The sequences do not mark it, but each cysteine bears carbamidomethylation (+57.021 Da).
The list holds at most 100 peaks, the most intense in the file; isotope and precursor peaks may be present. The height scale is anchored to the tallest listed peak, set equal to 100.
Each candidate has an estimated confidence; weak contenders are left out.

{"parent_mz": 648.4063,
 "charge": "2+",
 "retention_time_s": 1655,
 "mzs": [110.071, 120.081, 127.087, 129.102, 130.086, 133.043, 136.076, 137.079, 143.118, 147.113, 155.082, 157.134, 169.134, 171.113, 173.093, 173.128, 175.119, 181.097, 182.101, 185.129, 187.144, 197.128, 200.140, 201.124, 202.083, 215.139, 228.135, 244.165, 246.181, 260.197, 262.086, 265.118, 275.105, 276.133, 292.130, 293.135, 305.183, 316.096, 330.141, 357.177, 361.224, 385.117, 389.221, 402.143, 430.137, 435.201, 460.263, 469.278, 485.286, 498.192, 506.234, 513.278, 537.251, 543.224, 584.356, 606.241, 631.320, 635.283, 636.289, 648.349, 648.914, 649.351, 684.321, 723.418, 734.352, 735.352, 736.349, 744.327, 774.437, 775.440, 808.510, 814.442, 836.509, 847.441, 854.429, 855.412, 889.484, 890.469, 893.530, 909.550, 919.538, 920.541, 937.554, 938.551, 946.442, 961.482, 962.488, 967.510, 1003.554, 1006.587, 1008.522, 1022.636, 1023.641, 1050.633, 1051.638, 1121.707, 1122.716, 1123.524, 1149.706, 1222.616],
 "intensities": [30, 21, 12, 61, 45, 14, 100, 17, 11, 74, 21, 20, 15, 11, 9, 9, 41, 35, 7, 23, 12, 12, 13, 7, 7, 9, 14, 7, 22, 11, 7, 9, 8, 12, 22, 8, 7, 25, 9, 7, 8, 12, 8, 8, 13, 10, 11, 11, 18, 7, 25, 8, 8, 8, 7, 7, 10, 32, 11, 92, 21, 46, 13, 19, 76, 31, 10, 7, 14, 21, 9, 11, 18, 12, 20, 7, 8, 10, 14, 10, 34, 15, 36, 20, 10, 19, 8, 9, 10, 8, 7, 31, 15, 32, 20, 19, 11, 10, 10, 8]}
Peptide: VQREPLLTLVK
ID confidence: 99%
Lower-ranked matches: none
Modified residues: none | Calculated mass: 1294.7973 Da | Mass error: +0.6 ppm | Share of listed intensity explained: 31% | Backbone bonds with an ion: 7 of 10 | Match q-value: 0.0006 | Protein: 26S proteasome non-ATPase regulatory subunit 2 (PSMD2, Q13200) | Protein positions: 179-189 | Order taken from the database: V1-Q2, R3-E4, P5-L6
Peaks accounted for:
y1	147.113
y1-H2O	129.102
y1-NH3	130.086
b8	937.554
b8-H2O	919.538
b9	1050.633
a9	1022.636
y2	246.181
b9 13C	1051.638
b8 13C	938.551
a10	1121.707
b6	723.418
a4	485.286
b7	836.509
a9 13C	1023.641
b8-H2O 13C	920.541
b2	228.135
a2	200.140
a10 13C	1122.716
b8²⁺	469.278
a8	909.550
b10	1149.706
a7	808.510
b4	513.278
Likely interfering peptide: EGM[Oxidation]NIVEAMER (2+), giving y1 175.119, y3 435.201, y5 635.283, y6 734.352, y7 847.441, y8 961.482

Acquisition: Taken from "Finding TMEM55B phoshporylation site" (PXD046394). The sample originates from Homo sapiens. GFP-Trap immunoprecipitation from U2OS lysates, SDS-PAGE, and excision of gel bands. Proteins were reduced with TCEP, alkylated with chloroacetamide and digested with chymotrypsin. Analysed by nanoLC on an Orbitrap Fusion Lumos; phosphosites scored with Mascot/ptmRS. The sample: strain: U2OS; material: cells; genotype: TMEM55B wild type-GFP expression (adenovirus); treatment: sodium arsenite; dose: 300 µM; time: 2 h; extract: GFP pull-down, gel band, chymotrypsin digest. Tandem mass spectra were obtained on Orbitrap Fusion Lumos by means of HCD fragmentation.